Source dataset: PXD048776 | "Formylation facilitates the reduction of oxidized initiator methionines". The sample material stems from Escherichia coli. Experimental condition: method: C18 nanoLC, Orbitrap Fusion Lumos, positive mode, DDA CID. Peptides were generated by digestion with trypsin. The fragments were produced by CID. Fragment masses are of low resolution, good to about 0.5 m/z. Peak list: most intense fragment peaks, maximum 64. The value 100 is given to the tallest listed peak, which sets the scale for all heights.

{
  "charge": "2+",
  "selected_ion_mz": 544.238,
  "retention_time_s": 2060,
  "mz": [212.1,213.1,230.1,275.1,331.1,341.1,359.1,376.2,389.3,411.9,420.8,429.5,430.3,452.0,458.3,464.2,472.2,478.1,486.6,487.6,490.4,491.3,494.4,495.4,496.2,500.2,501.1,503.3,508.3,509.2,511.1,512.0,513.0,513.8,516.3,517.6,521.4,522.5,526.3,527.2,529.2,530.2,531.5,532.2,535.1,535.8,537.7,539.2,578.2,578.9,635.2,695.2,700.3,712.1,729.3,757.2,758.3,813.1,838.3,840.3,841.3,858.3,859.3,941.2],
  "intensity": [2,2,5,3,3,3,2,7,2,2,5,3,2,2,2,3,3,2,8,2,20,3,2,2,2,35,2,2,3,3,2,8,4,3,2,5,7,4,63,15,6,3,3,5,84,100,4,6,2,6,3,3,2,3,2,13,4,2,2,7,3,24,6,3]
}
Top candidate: DNTW(+31.99)YTGAK
Confidence: strong
Modified residues: dioxidation on W4
Matched intensity: 35%
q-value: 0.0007
Precursor neutral mass: 1086.461 Da
Stretches of unproven order: G7-A8
Ions assigned: parent-H2O²⁺ = 535.1, y7 = 858.3, y6 = 757.2, y8²⁺ = 486.6, y4 = 376.2, y7-H2O = 840.3, y7 M+1 = 859.3, y5 = 539.2, b2 = 230.1, b4-NH3 = 532.2, y6 M+1 = 758.3, y3 = 275.1, b5 = 712.1, b8 = 941.2, b3 = 331.1, b5-NH3 = 695.2, b2-H2O = 212.1, y4-NH3 = 359.1, b6 = 813.1